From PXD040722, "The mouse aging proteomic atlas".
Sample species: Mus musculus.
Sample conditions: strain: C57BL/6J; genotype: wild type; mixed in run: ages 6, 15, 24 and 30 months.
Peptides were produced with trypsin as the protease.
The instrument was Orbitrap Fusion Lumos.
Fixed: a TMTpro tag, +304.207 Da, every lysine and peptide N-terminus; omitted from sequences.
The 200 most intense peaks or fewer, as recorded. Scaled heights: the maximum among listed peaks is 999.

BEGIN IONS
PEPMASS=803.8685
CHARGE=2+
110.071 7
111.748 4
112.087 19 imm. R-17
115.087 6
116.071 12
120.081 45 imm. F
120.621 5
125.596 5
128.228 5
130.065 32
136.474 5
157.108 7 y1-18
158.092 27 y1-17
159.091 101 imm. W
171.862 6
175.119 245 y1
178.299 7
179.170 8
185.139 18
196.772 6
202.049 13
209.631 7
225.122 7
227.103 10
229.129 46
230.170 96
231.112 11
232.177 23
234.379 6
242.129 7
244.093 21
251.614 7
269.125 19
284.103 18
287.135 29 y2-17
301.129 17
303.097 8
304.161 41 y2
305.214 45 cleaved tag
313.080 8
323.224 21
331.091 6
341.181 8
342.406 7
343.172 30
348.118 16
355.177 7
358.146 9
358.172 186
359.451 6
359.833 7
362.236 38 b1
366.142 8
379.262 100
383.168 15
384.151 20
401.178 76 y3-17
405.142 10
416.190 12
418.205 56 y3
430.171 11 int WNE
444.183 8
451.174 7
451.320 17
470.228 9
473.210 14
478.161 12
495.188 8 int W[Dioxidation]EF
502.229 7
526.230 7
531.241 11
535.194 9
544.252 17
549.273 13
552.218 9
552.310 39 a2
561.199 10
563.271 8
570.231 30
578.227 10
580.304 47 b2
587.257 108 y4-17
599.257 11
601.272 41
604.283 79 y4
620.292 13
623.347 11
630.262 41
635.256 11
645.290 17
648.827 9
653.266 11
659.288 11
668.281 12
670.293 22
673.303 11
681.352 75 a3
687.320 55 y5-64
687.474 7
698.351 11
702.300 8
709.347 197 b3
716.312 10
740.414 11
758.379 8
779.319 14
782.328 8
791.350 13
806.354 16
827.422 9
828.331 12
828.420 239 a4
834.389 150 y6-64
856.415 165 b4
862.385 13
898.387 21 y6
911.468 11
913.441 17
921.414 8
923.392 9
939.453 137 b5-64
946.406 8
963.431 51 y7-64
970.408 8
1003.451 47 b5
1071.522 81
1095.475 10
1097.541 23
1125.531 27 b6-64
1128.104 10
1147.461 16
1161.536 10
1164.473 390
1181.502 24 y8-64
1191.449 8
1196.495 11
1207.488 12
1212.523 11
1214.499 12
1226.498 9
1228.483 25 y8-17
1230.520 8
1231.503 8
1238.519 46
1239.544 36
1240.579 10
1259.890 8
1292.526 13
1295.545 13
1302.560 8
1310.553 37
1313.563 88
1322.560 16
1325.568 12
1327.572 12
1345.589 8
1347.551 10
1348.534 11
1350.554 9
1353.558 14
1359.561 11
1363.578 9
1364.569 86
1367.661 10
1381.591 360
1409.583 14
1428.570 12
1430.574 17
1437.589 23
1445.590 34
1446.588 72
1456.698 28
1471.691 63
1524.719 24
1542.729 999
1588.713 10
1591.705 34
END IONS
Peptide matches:
#1 GW[Dioxidation]EFM[Oxidation]WNER - 90%
Modified residues: dioxidation on W2 and oxidation on M5 | Elemental formula: C66[13C]7H100N16[15N]2O21S | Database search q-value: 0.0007 | Precursor neutral mass: 1605.722 Da | Order not shown by the fragments: none